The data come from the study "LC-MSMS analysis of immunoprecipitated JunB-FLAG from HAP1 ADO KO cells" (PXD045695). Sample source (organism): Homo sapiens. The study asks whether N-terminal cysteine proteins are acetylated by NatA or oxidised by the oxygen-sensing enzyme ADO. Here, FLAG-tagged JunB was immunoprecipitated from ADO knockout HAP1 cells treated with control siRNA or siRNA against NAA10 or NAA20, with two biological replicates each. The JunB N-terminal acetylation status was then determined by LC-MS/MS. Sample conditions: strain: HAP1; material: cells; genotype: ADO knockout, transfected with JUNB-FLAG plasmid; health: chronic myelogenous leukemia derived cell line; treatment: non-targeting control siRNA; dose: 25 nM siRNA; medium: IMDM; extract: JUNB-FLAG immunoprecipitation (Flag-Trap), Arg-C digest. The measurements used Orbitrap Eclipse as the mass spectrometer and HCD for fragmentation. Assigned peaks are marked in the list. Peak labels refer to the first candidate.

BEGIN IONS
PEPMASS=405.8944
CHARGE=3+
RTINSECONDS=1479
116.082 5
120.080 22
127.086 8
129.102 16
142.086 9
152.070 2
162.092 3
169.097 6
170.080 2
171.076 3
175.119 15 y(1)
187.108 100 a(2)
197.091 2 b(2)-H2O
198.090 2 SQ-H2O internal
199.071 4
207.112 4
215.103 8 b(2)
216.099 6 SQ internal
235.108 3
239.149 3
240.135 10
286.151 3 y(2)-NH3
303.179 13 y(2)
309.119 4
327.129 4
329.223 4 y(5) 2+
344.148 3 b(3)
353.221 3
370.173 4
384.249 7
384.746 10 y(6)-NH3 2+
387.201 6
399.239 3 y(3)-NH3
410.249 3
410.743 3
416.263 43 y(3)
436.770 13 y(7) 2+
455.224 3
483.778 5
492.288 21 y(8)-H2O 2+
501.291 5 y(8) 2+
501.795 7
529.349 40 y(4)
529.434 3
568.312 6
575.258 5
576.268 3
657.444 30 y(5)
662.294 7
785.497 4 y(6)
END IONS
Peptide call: DVESQKILQR
Est. probability: 99%
Modifications: none
Bonds covered: 8 of 9
Protein's organism: Homo sapiens
Measured neutral mass: 1214.661 Da
Stretches of unproven order: D1-V2